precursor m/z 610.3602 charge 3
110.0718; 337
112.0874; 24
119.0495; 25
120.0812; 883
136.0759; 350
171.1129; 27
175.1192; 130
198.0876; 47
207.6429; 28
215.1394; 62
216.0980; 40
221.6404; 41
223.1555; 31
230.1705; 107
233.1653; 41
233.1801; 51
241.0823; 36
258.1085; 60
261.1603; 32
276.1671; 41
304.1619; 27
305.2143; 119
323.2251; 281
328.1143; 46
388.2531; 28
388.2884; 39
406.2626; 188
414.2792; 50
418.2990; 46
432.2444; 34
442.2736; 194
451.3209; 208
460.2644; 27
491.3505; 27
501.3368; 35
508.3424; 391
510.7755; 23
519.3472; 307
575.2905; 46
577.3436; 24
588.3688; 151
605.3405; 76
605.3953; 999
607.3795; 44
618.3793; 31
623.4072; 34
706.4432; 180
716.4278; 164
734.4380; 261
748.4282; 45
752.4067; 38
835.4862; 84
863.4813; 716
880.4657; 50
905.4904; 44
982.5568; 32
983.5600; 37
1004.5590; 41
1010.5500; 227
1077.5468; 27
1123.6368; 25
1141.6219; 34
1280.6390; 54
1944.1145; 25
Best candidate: (tmtpro)-TISQEFLTPGK(tmtpro)
Estimated confidence: 99%
Other possibilities: n/a
Modifications: a TMTpro tag on the N-terminus and a TMTpro tag on K11
Mass error: -0.2 ppm
Share of listed intensity explained: 67%
Bond coverage: 9 of 10
Residues whose order the peaks leave open: S3-Q4
Matched peaks:
* 120.0812 = immonium F
* 198.0876 = internal-SQ-H2O
* 215.1394 = internal-LT
* 216.0980 = internal-SQ
* 233.1653 = internal-FL-CO
* 258.1085 = internal-QE
* 261.1603 = internal-FL
* 305.2143 = whole tag
* 406.2626 = b1
* 451.3209 = y1
* 491.3505 = a2
* 501.3368 = b2-H2O
* 508.3424 = y2
* 519.3472 = b2
* 588.3688 = b3-H2O
* 605.3953 = y3
* 706.4432 = y4
* 716.4278 = b4-H2O
* 734.4380 = b4
* 835.4862 = a5
* 863.4813 = b5
* 982.5568 = a6
* 983.5600 = a6 M+1
* 1010.5500 = b6
* 1123.6368 = b7

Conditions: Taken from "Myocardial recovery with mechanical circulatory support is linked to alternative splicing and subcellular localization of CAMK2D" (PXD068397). Organism of origin: Homo sapiens. The sample was digested using trypsin. The spectra were recorded on Q Exactive HF-X. Fragments with a clear isotope pattern were recalculated as singly charged ions.